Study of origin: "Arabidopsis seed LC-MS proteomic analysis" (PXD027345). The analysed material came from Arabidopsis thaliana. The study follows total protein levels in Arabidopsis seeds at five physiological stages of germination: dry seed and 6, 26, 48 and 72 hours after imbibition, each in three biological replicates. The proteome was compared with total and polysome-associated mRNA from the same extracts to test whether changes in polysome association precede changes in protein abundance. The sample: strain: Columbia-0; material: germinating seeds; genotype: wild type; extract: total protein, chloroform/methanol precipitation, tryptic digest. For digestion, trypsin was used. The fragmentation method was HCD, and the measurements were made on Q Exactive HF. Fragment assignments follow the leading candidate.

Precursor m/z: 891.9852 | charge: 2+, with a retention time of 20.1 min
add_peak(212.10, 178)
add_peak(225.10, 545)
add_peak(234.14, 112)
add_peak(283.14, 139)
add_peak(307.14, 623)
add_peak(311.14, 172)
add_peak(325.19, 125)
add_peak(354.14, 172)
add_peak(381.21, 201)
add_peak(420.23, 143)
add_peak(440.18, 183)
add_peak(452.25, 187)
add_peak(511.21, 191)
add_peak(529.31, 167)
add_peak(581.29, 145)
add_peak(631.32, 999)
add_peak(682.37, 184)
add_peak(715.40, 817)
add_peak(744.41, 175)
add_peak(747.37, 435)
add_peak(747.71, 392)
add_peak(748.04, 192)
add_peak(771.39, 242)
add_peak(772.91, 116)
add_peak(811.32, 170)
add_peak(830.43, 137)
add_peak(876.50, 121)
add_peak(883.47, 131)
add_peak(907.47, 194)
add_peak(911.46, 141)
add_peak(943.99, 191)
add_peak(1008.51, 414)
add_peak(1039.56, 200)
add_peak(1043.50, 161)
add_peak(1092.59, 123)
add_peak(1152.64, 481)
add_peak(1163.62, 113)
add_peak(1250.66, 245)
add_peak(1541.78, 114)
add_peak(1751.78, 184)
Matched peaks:
- 307.14: y2
- 420.23: y3
- 631.32: y5
- 744.41: y6
- 907.47: y7
- 1092.59: y8
- 1163.62: y9
- 1250.66: y10
- 1541.78: y12
- 771.39: y12^2+
- 876.50: b7
- 1039.56: b8
- 1152.64: b9
- 682.37: b11^2+
- 883.47: precursor-NH3^2+
- 212.10: internal PN
- 325.19: internal LPN
Proposed peptide: KIYQSAK(+57.02)YLPNIC(+57.02)K
Estimated confidence: good
PTMs: carbamidomethylation on K7 and carbamidomethylation on C13; Elemental formula: C81H131N21O22S; Calculated mass: 1781.9498 Da; Source protein: 2S seed storage protein 3 (AT2S3, P15459); Protein's organism: Arabidopsis thaliana